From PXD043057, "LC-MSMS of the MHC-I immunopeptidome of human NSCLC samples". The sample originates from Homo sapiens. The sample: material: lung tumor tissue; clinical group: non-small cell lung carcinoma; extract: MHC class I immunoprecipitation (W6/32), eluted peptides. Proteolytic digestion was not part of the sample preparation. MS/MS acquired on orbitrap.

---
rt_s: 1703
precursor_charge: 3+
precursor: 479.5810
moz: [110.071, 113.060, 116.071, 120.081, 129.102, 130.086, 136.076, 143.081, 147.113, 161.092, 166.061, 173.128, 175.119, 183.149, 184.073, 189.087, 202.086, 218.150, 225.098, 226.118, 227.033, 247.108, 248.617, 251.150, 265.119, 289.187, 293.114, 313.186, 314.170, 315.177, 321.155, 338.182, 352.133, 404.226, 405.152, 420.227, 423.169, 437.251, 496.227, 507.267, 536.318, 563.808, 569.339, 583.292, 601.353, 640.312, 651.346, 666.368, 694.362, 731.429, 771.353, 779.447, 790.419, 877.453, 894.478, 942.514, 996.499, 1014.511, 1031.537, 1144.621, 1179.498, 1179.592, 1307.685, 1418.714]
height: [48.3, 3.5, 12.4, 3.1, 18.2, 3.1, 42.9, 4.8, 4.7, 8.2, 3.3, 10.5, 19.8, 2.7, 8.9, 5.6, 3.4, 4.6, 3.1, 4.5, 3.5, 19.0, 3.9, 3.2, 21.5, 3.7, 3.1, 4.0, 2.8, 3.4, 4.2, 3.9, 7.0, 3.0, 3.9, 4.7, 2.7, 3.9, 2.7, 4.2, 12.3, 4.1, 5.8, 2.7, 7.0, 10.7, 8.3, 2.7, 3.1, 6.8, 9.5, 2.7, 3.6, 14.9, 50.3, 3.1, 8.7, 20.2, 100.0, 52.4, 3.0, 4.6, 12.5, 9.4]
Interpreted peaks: y1 +R 175.12; y2 +Y 338.18; y3 +V 437.25; y4 +V 536.32; y5 +D 651.35; y6++ +R 404.23; y7 +S 894.48; y8 +H 1031.54; y9 +L 1144.62; y10 +Y 1307.69; b2 +EY 293.11; y2-NH3 321.16; y3-NH3 420.23; y6-NH3 790.42; y7-NH3 877.45; y8-NH3 1014.51; y8-H2O++ 507.27; y9-H2O++ 563.81; a2 265.12; HS internal 225.10; LH internal 251.15; DVV internal 314.17; HSRD internal 496.23; Imm-H 110.07; Imm-Y 136.08
Interpretation: EYLHSRDVVYR
Confidence in the match: confident
Theoretical neutral mass: 1435.7208 Da | Error: +0.2 ppm | Share of listed intensity explained: 66% | Protein match: RAC-beta serine/threonine-protein kinase (AKT2, P31751) | Species: Homo sapiens | Precursor neutral mass: 1435.721 Da | Residues the ladder does not order: none
Probable second peptide in the scan: STMGYMAAK/2 at m/z 480.22, with y1 147.11; b2 189.09; y2 218.15; y3 289.19; y5 583.29; y6 640.31; y7 771.35